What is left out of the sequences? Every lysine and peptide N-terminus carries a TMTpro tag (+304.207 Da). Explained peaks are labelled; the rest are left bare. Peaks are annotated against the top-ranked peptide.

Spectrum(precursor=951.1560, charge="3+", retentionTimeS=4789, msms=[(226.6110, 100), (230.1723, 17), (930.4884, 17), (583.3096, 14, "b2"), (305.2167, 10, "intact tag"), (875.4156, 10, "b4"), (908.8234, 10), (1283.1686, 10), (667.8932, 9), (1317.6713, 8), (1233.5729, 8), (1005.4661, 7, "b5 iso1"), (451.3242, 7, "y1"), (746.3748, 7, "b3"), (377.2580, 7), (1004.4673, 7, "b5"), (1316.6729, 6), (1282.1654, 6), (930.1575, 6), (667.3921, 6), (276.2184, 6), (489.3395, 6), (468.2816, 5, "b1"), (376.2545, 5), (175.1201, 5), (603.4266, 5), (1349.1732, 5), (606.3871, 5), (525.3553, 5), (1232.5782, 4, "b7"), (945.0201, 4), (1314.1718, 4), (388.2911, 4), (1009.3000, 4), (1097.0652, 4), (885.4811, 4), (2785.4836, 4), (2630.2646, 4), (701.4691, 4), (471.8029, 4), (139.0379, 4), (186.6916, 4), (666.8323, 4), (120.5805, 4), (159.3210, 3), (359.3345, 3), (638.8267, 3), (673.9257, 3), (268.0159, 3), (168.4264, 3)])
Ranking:
#1 YDYEEVEAEGANKM[Oxidation]M[Oxidation]K, probability 90%
PTMs: oxidation on M14 and oxidation on M15
Precursor error: +7.9 ppm
Explained intensity: 18%
Bond coverage: 7 of 15
From protein: Phosphoglucomutase-1 (Pgm1, Q9D0F9)
Location: 428-443
Species: Mus musculus
Observed mass: 2850.446 Da
Order taken from the database: V6-E7, A8-M15

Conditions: The material is from Mus musculus. Experimental condition: run type: fraction series; material: neocortex; fraction: basic pH fraction 54. Proteolytic enzyme: trypsin. Fragmentation by HCD; spectra measured on Orbitrap Exploris 480.